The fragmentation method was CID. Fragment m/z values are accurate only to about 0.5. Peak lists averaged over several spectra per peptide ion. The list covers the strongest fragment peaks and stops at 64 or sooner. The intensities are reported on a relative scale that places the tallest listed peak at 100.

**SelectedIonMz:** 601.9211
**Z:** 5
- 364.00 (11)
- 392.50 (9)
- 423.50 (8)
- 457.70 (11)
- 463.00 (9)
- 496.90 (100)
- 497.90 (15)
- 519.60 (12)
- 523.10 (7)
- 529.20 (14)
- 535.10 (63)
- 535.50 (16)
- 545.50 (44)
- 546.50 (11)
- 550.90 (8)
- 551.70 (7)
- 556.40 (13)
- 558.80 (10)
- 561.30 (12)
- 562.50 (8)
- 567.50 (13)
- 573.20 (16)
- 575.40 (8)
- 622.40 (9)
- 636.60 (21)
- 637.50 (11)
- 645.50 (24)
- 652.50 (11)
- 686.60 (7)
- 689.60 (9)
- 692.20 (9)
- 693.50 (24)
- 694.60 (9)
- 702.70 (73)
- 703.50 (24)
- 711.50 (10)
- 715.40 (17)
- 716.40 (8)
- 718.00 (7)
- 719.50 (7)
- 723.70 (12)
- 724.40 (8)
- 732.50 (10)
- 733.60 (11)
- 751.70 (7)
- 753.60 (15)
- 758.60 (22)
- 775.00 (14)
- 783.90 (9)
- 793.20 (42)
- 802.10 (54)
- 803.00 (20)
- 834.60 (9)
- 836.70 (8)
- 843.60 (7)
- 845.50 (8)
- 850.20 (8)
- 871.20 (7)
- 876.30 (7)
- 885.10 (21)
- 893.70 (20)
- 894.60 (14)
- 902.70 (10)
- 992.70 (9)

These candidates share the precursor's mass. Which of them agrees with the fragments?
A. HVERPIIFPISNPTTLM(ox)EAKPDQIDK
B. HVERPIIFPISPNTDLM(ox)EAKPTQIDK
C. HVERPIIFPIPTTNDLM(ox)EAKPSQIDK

Option: A; peptide: HVERPIIFPISNPTTLM(ox)EAKPDQIDK. b and y ions with a match: 19 for A, 17 for B and 12 for C.

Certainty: 99%
Peak labels:
b7 2+	423.50
b8 2+	496.90
y14 3+ or b14 3+	535.10
b9 2+	545.50
b11 2+	645.50
y11 2+	652.50
b12 2+ or y12 2+	702.70
y6	715.40
y6 isotope	716.40
b6	732.50
y13 2+	753.60
y14 2+	802.10
b7	845.50
y16 2+	902.70
b8	992.70